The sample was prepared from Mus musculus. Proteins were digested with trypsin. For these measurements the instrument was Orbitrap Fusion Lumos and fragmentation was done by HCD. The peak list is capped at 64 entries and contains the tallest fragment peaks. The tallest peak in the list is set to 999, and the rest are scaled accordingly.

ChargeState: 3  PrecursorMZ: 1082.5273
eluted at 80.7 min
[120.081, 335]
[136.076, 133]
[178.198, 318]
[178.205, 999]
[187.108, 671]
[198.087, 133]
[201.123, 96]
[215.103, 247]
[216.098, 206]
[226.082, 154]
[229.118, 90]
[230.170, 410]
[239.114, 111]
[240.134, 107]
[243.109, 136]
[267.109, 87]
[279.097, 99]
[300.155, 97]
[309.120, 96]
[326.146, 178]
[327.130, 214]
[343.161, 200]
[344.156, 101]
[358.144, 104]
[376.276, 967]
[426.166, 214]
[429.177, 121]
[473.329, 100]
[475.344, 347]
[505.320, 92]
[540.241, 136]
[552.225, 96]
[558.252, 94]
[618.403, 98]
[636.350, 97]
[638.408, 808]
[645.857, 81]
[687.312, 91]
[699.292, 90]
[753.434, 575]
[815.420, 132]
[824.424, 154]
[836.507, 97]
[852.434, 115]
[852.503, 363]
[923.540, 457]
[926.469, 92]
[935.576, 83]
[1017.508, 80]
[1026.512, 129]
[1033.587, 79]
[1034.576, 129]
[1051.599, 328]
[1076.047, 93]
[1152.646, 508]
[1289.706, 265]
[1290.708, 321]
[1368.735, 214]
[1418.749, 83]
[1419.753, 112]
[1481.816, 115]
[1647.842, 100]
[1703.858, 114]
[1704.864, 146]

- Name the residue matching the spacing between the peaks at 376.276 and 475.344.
  Observed 99.068, residue mass 99.068, matched to valine (V).

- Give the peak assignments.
  376.276 y1, 475.344 y2, 638.408 y3, 753.434 y4, 852.503 y5, 923.540 y6, 1051.599 y7, 1152.646 y8, 1289.706 y9, 1418.749 y10, 1703.858 y13, 852.434 y13 2+, 215.103 b2, 343.161 b3, 558.252 b5, 1033.587 y7-H2O, 1034.576 y7-NH3, 636.350 y9-H2O 2+, 540.241 b5-H2O, 687.312 b6-H2O, 187.108 a2, 198.087 internal NT-H2O, 201.123 internal DI-CO, 216.098 internal NT, 229.118 internal DI, 239.114 internal HT, 243.109 internal QN, 267.109 internal EH, 279.097 internal YD, 300.155 internal VAE, 326.146 internal QNT-H2O, 344.156 internal QNT, 358.144 internal PME, 426.166 internal FYD, 120.081 imm F, 136.076 imm Y, 230.170 intact tag, 1290.708 y9 M+1, 1419.753 y10 M+1, 1704.864 y13 M+1

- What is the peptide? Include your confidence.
    DVQNTFYDIVAEFGPMEHTQAVDYVK[+229.1629], very strong, 99%

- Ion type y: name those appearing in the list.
  y1, y2, y3, y4, y5, y6, y7, y8, y9, y10 and y13.